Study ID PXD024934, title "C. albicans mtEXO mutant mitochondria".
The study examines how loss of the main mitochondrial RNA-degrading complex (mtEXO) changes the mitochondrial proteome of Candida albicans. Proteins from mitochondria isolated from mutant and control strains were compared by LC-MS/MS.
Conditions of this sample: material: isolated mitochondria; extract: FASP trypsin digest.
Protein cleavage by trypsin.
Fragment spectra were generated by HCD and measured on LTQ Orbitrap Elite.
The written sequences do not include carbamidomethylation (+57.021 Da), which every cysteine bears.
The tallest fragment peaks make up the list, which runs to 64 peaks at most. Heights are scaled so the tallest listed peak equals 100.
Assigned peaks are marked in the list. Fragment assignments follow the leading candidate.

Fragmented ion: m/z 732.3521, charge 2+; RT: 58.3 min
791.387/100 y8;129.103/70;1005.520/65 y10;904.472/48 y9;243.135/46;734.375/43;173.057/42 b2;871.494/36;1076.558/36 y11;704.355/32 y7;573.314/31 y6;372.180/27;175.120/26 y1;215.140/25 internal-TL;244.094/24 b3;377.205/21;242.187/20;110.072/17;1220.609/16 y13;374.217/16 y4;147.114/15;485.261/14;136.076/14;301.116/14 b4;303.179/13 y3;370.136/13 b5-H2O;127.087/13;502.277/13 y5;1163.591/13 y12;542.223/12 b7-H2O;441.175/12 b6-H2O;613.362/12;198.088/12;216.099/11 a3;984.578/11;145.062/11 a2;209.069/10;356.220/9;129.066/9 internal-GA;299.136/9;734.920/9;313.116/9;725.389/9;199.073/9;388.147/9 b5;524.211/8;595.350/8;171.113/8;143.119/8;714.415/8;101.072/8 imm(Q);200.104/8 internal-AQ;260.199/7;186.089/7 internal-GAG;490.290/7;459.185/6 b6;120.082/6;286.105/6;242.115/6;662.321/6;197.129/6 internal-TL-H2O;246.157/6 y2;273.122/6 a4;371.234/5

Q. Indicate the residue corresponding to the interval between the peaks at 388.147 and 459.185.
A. Measured gap 71.038 versus residue mass 71.037: a match to alanine (A).

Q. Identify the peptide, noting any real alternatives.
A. DGAGSATLSMAQAGAR [0.99]

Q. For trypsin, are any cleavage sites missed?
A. No missed cleavages.

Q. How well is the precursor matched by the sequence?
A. Theoretical m/z 732.3490; mass error +4.2 ppm.

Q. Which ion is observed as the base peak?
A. m/z 791.387 is due to y8, that is, the last 8 residues (SMAQAGAR), charge 1+.